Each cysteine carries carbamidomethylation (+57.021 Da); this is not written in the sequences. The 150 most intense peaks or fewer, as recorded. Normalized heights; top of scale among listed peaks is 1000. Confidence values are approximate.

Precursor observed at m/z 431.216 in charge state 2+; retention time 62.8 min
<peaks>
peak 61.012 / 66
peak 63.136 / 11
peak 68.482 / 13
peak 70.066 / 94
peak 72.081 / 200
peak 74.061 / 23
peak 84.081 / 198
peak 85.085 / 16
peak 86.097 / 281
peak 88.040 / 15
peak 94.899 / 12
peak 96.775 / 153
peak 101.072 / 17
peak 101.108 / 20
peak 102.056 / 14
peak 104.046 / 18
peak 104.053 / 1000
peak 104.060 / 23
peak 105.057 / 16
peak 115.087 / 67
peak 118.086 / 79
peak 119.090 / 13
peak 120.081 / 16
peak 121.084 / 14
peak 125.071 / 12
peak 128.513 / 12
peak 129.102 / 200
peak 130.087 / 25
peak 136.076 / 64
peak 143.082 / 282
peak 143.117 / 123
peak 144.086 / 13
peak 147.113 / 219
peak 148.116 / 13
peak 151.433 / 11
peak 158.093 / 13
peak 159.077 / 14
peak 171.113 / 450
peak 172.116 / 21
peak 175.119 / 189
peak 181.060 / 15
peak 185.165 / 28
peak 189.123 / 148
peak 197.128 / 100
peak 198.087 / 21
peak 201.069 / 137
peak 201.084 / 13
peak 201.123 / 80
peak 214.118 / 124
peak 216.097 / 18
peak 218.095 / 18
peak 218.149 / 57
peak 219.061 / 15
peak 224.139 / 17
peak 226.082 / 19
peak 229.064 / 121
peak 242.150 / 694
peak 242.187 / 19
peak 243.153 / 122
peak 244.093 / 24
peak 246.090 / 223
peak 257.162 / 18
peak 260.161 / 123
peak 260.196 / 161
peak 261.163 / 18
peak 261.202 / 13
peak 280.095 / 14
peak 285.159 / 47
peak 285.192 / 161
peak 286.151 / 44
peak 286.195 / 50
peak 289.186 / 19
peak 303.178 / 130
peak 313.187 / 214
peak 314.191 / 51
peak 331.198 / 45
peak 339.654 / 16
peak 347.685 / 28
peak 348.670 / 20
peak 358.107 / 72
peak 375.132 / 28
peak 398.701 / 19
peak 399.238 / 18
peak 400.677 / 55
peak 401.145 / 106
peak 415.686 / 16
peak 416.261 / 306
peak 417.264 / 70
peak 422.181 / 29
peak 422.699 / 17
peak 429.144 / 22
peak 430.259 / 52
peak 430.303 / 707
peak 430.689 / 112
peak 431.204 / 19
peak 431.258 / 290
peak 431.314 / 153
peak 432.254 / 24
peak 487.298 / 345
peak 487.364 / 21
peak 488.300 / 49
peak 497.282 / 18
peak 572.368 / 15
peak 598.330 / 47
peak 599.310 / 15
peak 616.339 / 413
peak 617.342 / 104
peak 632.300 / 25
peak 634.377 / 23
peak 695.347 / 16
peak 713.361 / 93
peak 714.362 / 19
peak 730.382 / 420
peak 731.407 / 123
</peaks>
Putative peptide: MNEALQR (near certain)
Calculated mass: 860.4174 Da | Share of listed intensity explained: 47% | Cleavages seen: 6 of 6 | Precursor neutral mass: 860.417 Da
Explained peaks: 175.119 = y(1) +R, 303.178 = y(2) +Q, 416.261 = y(3) +L, 487.298 = y(4) +A, 616.339 = y(5) +E, 730.382 = y(6) +N, 246.090 = b(2) +MN, 375.132 = b(3) +E, 158.093 = y(1)-NH3, 286.151 = y(2)-NH3, 399.238 = y(3)-NH3, 598.330 = y(5)-H2O, 599.310 = y(5)-NH3, 713.361 = y(6)-NH3, 229.064 = b(2)-NH3, 358.107 = b(3)-NH3, 429.144 = b(4)-NH3, 218.095 = a(2), 422.699 = precursor-NH3 2+, 201.084 = int. EA, 216.097 = int. NE-CO, 226.082 = int. NE-H2O, 242.150 = int. LQ, 244.093 = int. NE, 313.187 = int. ALQ, 86.097 = Imm-L/I, 101.072 = Imm-Q, 102.056 = Imm-E, 104.053 = Imm-M, 105.057 = Imm-M isotope, 243.153 = int. LQ isotope, 314.191 = int. ALQ isotope, 417.264 = y(3) isotope, 488.300 = y(4) isotope, 617.342 = y(5) isotope, 714.362 = y(6)-NH3 isotope

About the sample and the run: Recorded for this sample: organism: Synechococcus; treatment: cyanophage infection. Proteins were proteolysed with trypsin. How were the spectra acquired? On Q Exactive, using HCD.